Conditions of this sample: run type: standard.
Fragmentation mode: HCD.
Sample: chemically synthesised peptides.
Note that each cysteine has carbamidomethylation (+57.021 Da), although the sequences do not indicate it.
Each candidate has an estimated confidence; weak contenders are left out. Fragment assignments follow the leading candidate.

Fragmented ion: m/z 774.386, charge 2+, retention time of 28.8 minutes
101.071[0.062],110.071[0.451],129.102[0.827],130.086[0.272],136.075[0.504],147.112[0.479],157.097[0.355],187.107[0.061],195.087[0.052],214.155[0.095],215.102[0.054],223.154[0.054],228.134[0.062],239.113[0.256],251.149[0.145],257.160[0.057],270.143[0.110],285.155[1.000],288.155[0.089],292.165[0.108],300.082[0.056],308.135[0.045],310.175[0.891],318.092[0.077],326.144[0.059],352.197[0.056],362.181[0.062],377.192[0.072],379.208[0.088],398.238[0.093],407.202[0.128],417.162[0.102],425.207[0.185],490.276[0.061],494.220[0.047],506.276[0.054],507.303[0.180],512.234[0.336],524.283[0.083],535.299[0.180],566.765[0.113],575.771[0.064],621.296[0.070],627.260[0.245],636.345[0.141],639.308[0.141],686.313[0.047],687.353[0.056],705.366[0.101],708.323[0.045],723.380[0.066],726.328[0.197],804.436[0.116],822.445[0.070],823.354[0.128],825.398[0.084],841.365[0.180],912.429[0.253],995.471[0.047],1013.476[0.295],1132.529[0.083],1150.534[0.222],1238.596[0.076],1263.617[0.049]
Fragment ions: 147.112 = y1 +K; 310.175 = y2 +Y; 512.234 = y4 +SD; 627.260 = y5 +D; 726.328 = y6 +V; 825.398 = y7 +V; 912.429 = y8 +S; 1013.476 = y9 +T; 1150.534 = y10 +H; 575.771 = y10^2; 1263.617 = y11 +I; 157.097 = b2 +GV; 285.155 = b3 +Q; 398.238 = b4 +I; 535.299 = b5 +H; 636.345 = b6 +T; 723.380 = b7 +S; 822.445 = b8 +V; 1238.596 = b12; 130.086 = y1-17; 292.165 = y2-18; 494.220 = y4-18; 708.323 = y6-18; 995.471 = y9-18; 1132.529 = y10-18; 566.765 = y10-18^2; 705.366 = b7-18; 804.436 = b8-18; 129.102 = a2; 257.160 = a3; 507.303 = a5; 187.107 = SV internal; 215.102 = VD internal; 223.154 = IH-28 internal; 228.134 = VQ internal; 239.113 = HT internal; 251.149 = IH internal; 270.143 = TSV-18 internal; 288.155 = TSV internal; 300.082 = DSD-18 internal; 308.135 = HTS-18 internal; 318.092 = DSD internal; 326.144 = HTS internal; 352.197 = IHT internal; 379.208 = QIH internal; 417.162 = VDSD internal; 101.071 = Imm-Q; 110.071 = Imm-H; 136.075 = Imm-Y
Putative peptide: GVQIHTSVVDSDYK
Reliability: 0.99
PTMs: none; Formula: C67H106N18O24; Calculated mass: 1546.7627 Da; Backbone bonds with an ion: 11 of 13; Residues whose order the peaks leave open: G1-V2, S11-D12